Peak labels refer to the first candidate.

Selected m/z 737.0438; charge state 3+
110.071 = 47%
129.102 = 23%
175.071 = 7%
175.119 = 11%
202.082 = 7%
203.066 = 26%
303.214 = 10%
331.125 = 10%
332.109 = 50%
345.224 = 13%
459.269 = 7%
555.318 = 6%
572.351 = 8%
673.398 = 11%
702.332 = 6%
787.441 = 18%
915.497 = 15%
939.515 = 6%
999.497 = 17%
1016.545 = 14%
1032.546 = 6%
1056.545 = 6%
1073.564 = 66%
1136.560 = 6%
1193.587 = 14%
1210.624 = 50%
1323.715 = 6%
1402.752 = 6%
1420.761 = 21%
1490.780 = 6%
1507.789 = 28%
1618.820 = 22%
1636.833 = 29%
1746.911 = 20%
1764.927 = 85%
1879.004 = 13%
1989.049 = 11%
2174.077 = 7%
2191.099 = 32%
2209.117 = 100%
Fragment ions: 175.119 (y1); 1073.564 (y9); 1210.624 (y10); 1323.715 (y11); 1764.927 (y15); 939.515 (y16++); 332.109 (b3); 999.497 (b9); 1136.560 (b10); 1056.545 (y9-NH3); 1193.587 (y10-NH3); 1746.911 (y15-H2O); 2209.117 (prec); 110.071 (H immonium)
Sequence: N[+0.9840]TDIRIGDIHLRDNCPVTR
Probability correct: 55%
Measured neutral mass: 2208.110 Da

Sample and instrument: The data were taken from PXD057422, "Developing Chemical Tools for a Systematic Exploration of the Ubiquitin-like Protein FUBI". Source species: Homo sapiens. Sample details: strain: HEK293T; material: cell lysate pulldown; extract: neutravidin affinity pulldown. Protein digestion was performed with trypsin. Instrument: Orbitrap Exploris 480. The peak lists were processed by MaxQuant, which moves fragments of known charge to their 1+ m/z.